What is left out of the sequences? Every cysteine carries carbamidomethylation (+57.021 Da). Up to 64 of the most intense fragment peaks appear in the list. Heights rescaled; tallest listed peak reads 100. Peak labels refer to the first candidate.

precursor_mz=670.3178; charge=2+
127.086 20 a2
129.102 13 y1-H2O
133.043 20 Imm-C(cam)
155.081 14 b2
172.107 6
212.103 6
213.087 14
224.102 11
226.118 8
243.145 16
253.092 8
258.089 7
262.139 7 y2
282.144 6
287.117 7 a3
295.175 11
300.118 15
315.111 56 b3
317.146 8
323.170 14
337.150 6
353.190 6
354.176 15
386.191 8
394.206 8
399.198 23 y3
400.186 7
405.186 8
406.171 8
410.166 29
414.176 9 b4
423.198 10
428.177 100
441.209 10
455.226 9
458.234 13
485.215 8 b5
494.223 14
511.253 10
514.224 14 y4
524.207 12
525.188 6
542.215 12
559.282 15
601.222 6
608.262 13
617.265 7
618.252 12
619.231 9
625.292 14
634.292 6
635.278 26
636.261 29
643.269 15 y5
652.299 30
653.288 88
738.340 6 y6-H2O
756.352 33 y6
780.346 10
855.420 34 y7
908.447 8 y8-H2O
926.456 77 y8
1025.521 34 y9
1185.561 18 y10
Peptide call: GPCVAVLEDHDK (very strong, 99%)
Formula: C56H90N16O20S | Bonds covered: 9 of 11 | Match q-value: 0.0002 | Neutral mass: 1338.621 Da

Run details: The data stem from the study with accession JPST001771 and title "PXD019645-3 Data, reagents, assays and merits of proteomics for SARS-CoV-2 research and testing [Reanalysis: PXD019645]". Conditions of this sample: material: cells. Digestion was done with trypsin. Spectra were acquired on Orbitrap Fusion Lumos.